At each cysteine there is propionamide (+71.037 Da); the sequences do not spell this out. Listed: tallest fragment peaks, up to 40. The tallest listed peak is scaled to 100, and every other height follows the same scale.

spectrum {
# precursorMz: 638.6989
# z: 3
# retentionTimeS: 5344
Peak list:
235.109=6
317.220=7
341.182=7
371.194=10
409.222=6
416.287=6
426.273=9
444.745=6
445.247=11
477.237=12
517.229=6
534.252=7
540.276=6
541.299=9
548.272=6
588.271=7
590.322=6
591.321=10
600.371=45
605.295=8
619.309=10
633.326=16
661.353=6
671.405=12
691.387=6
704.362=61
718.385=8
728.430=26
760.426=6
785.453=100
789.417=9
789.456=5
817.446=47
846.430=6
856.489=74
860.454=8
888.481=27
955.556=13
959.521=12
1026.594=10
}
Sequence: VQIEYALAAVAGGAPSVGIK
Certainty: almost certain, 99%
Modified residues: none; Molecular formula: C87H144N22O26; Calculated mass: 1913.0622 Da; Mass error: +6.6 ppm; Bonds covered: 12 of 19; Species: Homo sapiens; Neutral mass: 1913.075 Da; Peptide ends: one end was not made by the enzyme; Order not fixed by the main ion series: V1-Y5, P15-S16, G18-K20
Fragment ions: 235.109 = YA internal; 317.220 = y3; 341.182 = PSVG internal; 371.194 = QIE internal; 416.287 = y4; 477.237 = IEYA internal; 600.371 = y6; 633.326 = b5; 671.405 = y7; 704.362 = b6; 728.430 = y8; 785.453 = y9; 789.456 = a7; 817.446 = b7; 856.489 = y10; 888.481 = b8; 955.556 = y11; 959.521 = b9; 1026.594 = y12

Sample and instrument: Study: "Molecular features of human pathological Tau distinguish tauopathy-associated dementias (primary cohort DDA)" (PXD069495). The sample originates from Homo sapiens. The digesting enzyme was trypsin. Instrument of acquisition: timsTOF Pro.